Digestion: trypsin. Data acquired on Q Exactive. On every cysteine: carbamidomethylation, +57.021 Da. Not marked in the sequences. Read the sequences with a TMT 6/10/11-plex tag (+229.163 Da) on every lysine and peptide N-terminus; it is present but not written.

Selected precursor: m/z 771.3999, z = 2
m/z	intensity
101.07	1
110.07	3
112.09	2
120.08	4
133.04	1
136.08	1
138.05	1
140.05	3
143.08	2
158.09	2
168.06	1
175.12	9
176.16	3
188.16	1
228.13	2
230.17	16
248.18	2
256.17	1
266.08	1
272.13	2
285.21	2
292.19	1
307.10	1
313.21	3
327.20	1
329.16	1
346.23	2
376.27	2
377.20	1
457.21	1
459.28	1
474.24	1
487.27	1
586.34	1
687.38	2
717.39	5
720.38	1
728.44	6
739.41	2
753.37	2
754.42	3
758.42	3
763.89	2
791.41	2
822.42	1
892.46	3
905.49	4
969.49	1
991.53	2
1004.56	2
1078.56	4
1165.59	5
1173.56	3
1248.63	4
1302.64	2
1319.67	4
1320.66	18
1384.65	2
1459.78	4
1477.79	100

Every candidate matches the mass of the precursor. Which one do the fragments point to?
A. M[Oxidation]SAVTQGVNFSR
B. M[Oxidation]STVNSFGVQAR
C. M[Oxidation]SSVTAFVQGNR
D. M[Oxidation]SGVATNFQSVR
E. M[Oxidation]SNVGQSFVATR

Answer: C (M[Oxidation]SSVTAFVQGNR).

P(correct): 99%
Assignments:
intact tag: 230.17
y1: 175.12
y11: 1165.59
b7-CH4SO: 905.49
y10: 1078.56
imm. F: 120.08
b6-CH4SO: 758.42
y8: 892.46
y2-NH3: 272.13
y1-NH3: 158.09
y7: 791.41
y9: 991.53
imm. R-NH3: 112.09
b8-CH4SO: 1004.56
b5-CH4SO: 687.38
b4-CH4SO: 586.34
y6: 720.38
b3-CH4SO: 487.27
b7: 969.49
b6: 822.42
imm. Q: 101.07
y3-NH3: 329.16
b1: 377.20
y4-NH3: 457.21
y4: 474.24